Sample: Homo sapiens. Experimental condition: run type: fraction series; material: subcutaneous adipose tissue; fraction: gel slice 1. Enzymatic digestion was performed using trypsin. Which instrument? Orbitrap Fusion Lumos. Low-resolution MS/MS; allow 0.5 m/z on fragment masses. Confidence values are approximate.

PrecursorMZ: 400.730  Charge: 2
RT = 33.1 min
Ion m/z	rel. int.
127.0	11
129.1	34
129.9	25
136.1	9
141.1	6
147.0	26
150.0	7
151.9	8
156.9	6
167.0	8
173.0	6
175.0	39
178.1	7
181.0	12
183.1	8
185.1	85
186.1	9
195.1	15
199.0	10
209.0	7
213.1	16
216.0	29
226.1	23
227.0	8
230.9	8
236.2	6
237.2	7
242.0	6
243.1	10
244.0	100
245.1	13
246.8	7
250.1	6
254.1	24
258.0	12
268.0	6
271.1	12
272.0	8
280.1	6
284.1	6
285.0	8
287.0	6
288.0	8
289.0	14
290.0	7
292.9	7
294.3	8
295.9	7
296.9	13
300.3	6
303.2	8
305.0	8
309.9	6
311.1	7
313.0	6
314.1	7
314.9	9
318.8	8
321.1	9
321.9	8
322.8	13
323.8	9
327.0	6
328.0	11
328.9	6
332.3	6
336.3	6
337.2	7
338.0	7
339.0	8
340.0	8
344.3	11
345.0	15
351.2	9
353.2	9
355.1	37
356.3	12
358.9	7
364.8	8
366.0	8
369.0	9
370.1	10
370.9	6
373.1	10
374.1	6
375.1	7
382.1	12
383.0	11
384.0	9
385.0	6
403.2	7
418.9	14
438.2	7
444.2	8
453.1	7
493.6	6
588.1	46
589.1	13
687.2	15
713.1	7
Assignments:
129.1 → y1-H2O+
147.0 → y1+
216.0 → a2+
226.1 → b2-H2O+ or y2-H2O+
244.0 → y2+ or b2+
296.9 → b3-H2O+
355.1 → y3-H2O+
356.3 → y3-H2O+ isotope
373.1 → y3+
Candidate: DKALEPK (50%); or LVSQEPK (20%)
More than one peptide fits the precursor and some of the fragments.
Neutral mass: 799.445 Da